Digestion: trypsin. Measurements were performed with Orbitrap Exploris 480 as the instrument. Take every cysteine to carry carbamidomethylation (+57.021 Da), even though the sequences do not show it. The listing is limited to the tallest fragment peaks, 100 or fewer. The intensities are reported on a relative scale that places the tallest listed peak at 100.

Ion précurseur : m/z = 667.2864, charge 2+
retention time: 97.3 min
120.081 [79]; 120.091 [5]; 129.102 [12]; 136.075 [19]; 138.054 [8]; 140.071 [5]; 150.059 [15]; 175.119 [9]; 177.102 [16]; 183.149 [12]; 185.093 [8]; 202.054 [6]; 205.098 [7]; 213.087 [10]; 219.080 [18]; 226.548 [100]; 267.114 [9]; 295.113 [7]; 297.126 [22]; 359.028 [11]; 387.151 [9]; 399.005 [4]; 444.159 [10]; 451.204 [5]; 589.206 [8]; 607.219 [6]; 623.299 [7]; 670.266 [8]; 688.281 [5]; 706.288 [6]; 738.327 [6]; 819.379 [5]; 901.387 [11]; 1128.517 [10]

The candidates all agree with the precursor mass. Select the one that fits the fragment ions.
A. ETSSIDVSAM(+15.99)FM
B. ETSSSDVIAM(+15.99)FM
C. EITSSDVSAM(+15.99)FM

Answer: B
The b and y ions that match come to 4 for A, 6 for B and 4 for C.

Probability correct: 99%
Peak labels: 120.081 -> Imm-F | 297.126 -> y2 | 150.059 -> y1 | 444.159 -> y3 | 213.087 -> b2-H2O | 387.151 -> b4-H2O | 589.206 -> b6-H2O | 706.288 -> b7 | 607.219 -> b6 | 451.204 -> y4-CH4SO | 688.281 -> b7-H2O | 819.379 -> b8